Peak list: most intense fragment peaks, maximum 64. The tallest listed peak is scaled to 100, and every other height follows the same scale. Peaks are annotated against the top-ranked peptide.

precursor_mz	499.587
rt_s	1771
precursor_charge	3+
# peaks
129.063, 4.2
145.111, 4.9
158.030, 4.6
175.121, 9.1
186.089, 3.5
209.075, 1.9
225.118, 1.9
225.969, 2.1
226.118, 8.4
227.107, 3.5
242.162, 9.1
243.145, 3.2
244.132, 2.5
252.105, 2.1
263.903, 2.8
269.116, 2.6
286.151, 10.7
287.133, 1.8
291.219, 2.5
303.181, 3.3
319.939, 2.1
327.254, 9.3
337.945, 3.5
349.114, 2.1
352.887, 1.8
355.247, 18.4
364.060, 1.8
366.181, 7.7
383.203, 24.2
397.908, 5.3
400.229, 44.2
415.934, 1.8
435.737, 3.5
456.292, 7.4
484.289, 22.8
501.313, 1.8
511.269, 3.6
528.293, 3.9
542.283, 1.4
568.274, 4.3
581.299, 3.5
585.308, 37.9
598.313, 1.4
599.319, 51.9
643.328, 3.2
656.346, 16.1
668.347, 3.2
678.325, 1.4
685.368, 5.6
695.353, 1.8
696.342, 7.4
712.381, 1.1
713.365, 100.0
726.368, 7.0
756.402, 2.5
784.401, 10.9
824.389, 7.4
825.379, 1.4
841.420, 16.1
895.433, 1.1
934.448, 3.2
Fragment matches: 713.37 (b5) | 599.32 (b4) | 400.23 (y3) | 585.31 (y5) | 383.20 (y3-NH3) | 484.29 (b3) | 355.25 (b2) | 656.35 (y6) | 841.42 (b7) | 784.40 (b6) | 286.15 (y2-NH3) | 327.25 (a2) | 175.12 (y1) | 242.16 (b1) | 226.12 (int QP) | 456.29 (a3) | 696.34 (b5-NH3) | 824.39 (b7-NH3) | 685.37 (a5) | 145.11 (tag ion) | 568.27 (y5-NH3) | 528.29 (y4) | 511.27 (y4-NH3) | 186.09 (int NA) | 581.30 (b4-H2O) | 303.18 (y2) | 756.40 (a6) | 695.35 (b5-H2O) | 895.43 (b8-NH3)
Match: [iTRAQ4plex]-PIEDNAGAGQPQR
How sure: very high, 99%
Molecular formula: C59[13C]3H101N20[15N]O22
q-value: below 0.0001

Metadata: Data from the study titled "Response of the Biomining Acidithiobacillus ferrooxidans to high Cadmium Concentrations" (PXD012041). The sample derives from Acidithiobacillus ferrooxidans ATCC 53993. The peptides come from proteins digested with trypsin. Spectrometer: TripleTOF 5600.